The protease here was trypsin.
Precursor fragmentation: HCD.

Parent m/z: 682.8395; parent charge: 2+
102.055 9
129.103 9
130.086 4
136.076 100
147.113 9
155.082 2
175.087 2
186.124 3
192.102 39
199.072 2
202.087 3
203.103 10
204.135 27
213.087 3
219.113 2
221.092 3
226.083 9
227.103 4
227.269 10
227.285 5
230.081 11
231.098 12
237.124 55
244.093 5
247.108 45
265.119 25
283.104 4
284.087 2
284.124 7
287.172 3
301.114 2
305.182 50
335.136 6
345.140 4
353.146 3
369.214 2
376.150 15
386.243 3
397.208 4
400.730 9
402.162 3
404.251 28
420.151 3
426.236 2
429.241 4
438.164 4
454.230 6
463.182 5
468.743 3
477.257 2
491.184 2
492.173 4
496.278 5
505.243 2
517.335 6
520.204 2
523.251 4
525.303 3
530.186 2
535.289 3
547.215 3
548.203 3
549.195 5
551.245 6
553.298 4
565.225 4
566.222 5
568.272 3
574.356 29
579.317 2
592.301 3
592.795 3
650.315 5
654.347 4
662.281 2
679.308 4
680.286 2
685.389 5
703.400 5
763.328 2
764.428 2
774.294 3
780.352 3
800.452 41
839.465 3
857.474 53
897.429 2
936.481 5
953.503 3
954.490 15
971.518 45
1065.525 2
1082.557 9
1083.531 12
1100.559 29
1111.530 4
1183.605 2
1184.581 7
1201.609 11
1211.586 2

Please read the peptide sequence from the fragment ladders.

With a charge of 2+, the precursor at m/z 682.8395 amounts to 1363.664 Da as a neutral molecule.

From the C-terminus, the y series, with water plus one proton (19.018) as its origin:
y1 147.113: +128.095 = K
y2 204.135: +57.022 = G
y3 305.182: +101.047 = T
y4 404.251: +99.069 = V
y5 517.335: +113.084 = L/I
y6 574.356: +57.021 = G
y7 703.400: +129.044 = E
y8 800.452: +97.052 = P
y9 857.474: +57.022 = G
y10 971.518: +114.044 = N
y11 1100.559: +129.041 = E
y12 1201.609: +101.050 = T
MH+ minus the last y ion: 163.06 = Y

b series, read from the N-terminus, starting from a proton (1.007):
b2 265.119: +264.112 = maybe T + Y; order not shown
b ion 565.225: +300.106 = maybe H + Y, or N + W; order not shown
b ion 662.281: +97.056 = P

With a calculated mass of 1363.662 Da, YTENGPEGLVTGK is the matched peptide. The steps do not tell L from I, so the letters chosen there are not shown by the ladders.

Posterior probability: 99%
Ion assignments: 102.055 immonium E, 129.103 y1-H2O, 130.086 y1-NH3, 136.076 immonium Y, 147.113 y1, 155.082 int GP, 186.124 y2-H2O, 203.103 int TE-CO, 204.135 y2, 213.087 int TE-H2O, 226.083 int EN-H2O, 227.103 int PE, 231.098 int TE, 237.124 a2, 244.093 int EN, 247.108 b2-H2O, 265.119 b2, 283.104 int ENG-H2O, 284.124 int GPE, 287.172 y3-H2O, 301.114 int ENG, 305.182 y3, 345.140 int TEN, 376.150 b3-H2O, 386.243 y4-H2O, 397.208 int PEGL, 400.730 y8²⁺, 402.162 int TENG, 404.251 y4, 429.241 y9²⁺, 477.257 y10-H2O²⁺, 496.278 int PEGLV, 517.335 y5, 547.215 b5-H2O, 548.203 b5-NH3, 565.225 b5, 574.356 y6, 592.301 y12-H2O²⁺, 592.795 y12-NH3²⁺, 662.281 b6, 685.389 y7-H2O, 703.400 y7, 774.294 b7-NH3, 800.452 y8, 839.465 y9-H2O, 857.474 y9, 953.503 y10-H2O, 954.490 y10-NH3, 971.518 y10, 1082.557 y11-H2O, 1083.531 y11-NH3, 1100.559 y11, 1183.605 y12-H2O, 1184.581 y12-NH3, 1201.609 y12